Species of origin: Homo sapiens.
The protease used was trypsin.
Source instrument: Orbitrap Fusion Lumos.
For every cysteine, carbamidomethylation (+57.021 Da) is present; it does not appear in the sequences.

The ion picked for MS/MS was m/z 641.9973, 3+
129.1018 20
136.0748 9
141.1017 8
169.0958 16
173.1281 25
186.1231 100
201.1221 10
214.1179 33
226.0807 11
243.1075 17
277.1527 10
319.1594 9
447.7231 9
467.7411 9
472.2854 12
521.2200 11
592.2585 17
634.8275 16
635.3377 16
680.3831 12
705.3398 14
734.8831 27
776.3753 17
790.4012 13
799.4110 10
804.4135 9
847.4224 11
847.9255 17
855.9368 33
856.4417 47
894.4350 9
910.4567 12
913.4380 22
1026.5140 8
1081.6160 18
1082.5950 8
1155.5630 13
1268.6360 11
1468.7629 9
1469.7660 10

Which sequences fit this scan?
  NVNQSLLELHALASDKGD: 99%

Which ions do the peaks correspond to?
319.1594: y3
521.2200: y5
592.2585: y6
705.3398: y7
776.3753: y8
913.4380: y9
1026.5140: y10
1155.5630: y11
1268.6360: y12
634.8275: y12^2+
1468.7629: y14
734.8831: y14^2+
855.9368: y16^2+
214.1179: b2
790.4012: y15-NH3^2+
847.4224: y16-NH3^2+
186.1231: a2
173.1281: internal-SL-CO
201.1221: internal-SL
243.1075: internal-NQ
847.9255: y16-NH3^2+ M+1
856.4417: y16^2+ M+1
1469.7660: y14 M+1